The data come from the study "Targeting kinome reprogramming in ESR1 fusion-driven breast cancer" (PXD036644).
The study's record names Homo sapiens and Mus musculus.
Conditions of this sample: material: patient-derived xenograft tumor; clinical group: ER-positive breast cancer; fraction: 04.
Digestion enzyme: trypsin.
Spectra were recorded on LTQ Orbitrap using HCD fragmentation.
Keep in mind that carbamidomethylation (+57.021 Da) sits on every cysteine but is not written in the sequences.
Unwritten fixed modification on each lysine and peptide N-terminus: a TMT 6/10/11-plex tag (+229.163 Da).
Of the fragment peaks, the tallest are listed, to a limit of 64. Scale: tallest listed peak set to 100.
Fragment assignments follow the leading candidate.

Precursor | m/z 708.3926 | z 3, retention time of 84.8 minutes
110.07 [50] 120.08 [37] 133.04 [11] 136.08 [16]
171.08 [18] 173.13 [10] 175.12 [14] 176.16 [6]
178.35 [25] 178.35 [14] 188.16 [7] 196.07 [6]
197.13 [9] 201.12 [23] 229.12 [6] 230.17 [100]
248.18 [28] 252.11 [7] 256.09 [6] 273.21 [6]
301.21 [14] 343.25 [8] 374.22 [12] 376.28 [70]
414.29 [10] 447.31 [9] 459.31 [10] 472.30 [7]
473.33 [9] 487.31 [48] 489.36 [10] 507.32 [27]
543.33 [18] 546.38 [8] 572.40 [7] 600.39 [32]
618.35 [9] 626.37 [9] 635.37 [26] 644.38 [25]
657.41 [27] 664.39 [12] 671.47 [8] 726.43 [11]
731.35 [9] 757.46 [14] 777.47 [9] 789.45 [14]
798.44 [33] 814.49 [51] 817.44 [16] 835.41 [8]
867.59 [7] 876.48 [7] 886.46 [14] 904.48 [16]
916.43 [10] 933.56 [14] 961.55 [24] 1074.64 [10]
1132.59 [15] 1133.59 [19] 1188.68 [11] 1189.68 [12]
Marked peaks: {"y1 +K": 376.28, "y2 +M": 507.32, "y3 +Q": 635.37, "y4 +Y": 798.44, "b1 +A": 301.21, "b2 +L": 414.29, "b3 +E": 543.33, "b4 +T": 644.38, "b5 +L": 757.46, "b6 +G": 814.49, "b7 +F": 961.55, "b8 +L": 1074.64, "b9 +N": 1188.68, "y3-NH3": 618.35, "b4-H2O": 626.37, "a1": 273.21, "a7": 933.56, "int NH": 252.11, "imm. H": 110.07, "imm. F": 120.08, "imm. Y": 136.08, "whole tag": 230.17, "b9 M+1": 1189.68}
Candidates: {"ALETLGFLNHYQMK": 0.99}
Modified residues: only the fixed ones | Molecular formula: C92[13C]8H157N21[15N]2O25S | Mass error: -4.3 ppm | Matched intensity: 52% | Cleavages seen: 13 of 13 | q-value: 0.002 | Order not shown by the fragments: none